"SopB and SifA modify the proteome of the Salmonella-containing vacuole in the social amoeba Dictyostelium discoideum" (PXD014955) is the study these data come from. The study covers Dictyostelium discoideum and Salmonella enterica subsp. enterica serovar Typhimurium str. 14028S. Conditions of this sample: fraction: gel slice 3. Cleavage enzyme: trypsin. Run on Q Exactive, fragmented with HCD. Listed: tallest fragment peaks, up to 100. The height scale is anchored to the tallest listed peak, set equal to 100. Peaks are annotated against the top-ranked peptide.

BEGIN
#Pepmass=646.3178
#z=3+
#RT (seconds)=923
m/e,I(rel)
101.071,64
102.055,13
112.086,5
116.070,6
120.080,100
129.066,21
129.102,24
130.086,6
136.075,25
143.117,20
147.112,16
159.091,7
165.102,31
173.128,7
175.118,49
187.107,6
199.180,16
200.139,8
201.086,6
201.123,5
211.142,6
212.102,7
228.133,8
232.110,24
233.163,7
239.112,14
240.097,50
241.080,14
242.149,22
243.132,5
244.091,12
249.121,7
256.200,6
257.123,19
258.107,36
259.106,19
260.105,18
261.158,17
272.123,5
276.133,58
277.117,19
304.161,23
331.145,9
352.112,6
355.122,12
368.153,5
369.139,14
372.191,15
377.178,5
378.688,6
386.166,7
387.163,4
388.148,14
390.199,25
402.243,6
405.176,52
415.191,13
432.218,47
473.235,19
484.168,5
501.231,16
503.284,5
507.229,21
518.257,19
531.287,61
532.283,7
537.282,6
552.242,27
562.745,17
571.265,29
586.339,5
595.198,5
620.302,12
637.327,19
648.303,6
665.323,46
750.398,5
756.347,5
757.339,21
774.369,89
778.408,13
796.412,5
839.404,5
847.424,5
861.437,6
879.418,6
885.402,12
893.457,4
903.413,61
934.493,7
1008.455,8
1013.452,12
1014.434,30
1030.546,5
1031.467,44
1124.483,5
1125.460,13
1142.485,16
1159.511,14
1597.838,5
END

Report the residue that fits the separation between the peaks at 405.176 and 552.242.
The difference is 147.066, which corresponds to phenylalanine (F), residue mass 147.068.

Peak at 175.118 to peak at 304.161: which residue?
The residue mass of glutamate (E) is 129.043, which matches the gap of 129.043.

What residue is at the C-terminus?
Arginine (R)

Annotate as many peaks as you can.
101.071 is Q immonium, 102.055 is E immonium, 112.086 is R-NH3 immonium, 120.080 is F immonium, 175.118 is y1, 200.139 is int VQ-CO, 228.133 is int VQ, 233.163 is int FL-CO, 240.097 is int QE-H2O, 242.149 is int IQ, 244.091 is int QD, 249.121 is int EF-CO, 257.123 is int QQ, 258.107 is int QE, 259.106 is b2-NH3, 261.158 is int FL, 276.133 is b2, 277.117 is int EF, 304.161 is y2, 368.153 is int QQE-H2O, 372.191 is int EFL-H2O, 377.178 is a3, 386.166 is int QQE, 387.163 is b3-H2O, 388.148 is b3-NH3, 390.199 is int EFL, 405.176 is b3, 415.191 is y3-NH3, 432.218 is y3, 503.284 is int EFLI, 507.229 is y8-H2O++, 518.257 is int QEFL, 531.287 is y4, 552.242 is b4, 571.265 is y9-H2O++, 637.327 is a5, 648.303 is b5-NH3, 665.323 is b5, 757.339 is y6-NH3, 774.369 is y6, 778.408 is b6, 885.402 is y7-H2O, 903.413 is y7, 1013.452 is y8-H2O, 1014.434 is y8-NH3, 1031.467 is y8

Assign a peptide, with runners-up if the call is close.
1) FQEFLIQQEQDVQER (confident)

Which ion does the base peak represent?
The peak at m/z 120.080 is F immonium: the immonium ion of phenylalanine.

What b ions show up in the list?
b2, b3, b4, b5 and b6.

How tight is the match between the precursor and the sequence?
Theoretical m/z = 646.3182, thus error = -0.6 ppm.